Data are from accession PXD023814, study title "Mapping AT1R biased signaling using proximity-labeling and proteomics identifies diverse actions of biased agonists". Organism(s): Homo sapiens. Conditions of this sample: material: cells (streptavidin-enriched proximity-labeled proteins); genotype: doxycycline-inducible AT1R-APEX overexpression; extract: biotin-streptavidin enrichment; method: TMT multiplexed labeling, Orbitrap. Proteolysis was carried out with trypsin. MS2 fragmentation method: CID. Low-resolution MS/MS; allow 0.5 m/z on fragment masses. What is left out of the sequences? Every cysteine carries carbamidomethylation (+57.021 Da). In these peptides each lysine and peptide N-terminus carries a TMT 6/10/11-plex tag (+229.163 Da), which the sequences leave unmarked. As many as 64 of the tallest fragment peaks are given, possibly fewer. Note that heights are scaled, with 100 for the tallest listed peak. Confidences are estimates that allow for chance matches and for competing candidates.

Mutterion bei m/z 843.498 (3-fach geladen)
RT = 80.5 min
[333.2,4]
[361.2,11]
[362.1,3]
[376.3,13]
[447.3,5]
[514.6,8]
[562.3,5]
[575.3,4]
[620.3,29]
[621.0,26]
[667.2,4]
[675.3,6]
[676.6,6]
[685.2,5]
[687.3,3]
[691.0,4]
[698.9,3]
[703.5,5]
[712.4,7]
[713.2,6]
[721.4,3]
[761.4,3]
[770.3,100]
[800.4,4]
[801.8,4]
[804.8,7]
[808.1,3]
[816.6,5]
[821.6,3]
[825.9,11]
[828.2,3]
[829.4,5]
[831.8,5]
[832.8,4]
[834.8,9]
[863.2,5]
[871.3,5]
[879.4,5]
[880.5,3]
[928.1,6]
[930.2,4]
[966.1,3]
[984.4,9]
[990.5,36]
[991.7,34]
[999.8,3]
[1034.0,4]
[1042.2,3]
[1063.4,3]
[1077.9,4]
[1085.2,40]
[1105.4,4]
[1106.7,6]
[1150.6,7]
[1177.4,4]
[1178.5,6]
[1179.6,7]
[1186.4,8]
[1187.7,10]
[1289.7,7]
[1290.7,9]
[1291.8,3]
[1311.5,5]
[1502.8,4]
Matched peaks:
mz,ion
376.3,y1
562.3,y3
675.3,y4
990.5,y6
1289.7,y9
361.2,b1
514.6,b5(2+)
712.4,b9(2+)
770.3,b10(2+)
984.4,b13(2+)
1106.7,b6-H2O
333.2,a1
620.3,b7(2+) or y12(3+)
362.1,b1 13C
Putative IDs: {"MPVIKPDIAN[Deamidated]WELSVK": "confident"}
Mods: deamidation on N10 | Molecular formula: C109[13C]12H197N22[15N]3O30S | Bonds covered: 8 of 15 | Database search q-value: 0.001 | From protein: Propionyl-CoA carboxylase alpha chain, mitochondrial (PCCA, P05165) | Location: 549-564 | Species: Homo sapiens | Precursor neutral mass: 2527.472 Da